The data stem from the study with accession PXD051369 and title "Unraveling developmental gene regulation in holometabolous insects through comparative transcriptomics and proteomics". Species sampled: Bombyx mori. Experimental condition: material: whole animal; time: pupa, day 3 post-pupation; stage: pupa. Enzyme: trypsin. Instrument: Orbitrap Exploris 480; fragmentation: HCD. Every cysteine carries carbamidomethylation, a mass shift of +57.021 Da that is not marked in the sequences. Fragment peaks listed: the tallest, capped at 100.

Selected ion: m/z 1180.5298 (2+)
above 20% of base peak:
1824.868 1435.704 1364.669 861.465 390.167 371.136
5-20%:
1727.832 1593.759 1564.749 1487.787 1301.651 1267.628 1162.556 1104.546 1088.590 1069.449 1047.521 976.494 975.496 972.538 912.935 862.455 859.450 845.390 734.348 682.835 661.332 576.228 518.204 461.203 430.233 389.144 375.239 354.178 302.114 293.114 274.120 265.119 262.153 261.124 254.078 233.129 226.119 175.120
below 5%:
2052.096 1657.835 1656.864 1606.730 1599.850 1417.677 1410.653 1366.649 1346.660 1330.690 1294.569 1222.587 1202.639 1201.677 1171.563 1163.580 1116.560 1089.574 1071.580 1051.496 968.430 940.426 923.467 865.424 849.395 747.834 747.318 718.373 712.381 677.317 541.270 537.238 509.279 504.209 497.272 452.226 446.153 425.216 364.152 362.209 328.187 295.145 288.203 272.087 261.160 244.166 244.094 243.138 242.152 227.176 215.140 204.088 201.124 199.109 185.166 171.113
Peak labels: 175.120: y1; 201.124: internal LS; 227.176: internal IL; 233.129: internal PY-CO; 242.152: internal QI; 244.094: internal GAD; 261.124: internal PY; 262.153: y2; 265.119: internal YE-CO; 274.120: a2; 293.114: internal YE; 302.114: b2; 364.152: internal YEA; 371.136: b3-H2O; 375.239: y3; 389.144: b3; 390.167: internal PYE; 461.203: internal PYEA; 504.209: internal PYGAD; 518.204: b4-H2O; 537.238: internal FPYE; 682.835: y13^2+; 861.465: y8; 912.935: y17^2+; 976.494: y9; 1047.521: y10; 1104.546: y11; 1267.628: y12; 1346.660: y13-H2O; 1364.669: y13; 1417.677: y14-H2O; 1435.704: y14; 1564.749: y15; 1727.832: y16; 1824.868: y17
Proposed sequence: DWSFPYEAPYGADGGMQILSR
Conf.: highly likely
Also possible: nothing close
Modifications: none
Calculated mass: 2359.0579 Da
Error: -5.5 ppm
Intensity explained: 58%
Bonds covered: 15 of 20
Observed mass: 2359.045 Da
Order not fixed by the main ion series: D1-W2, G14-I18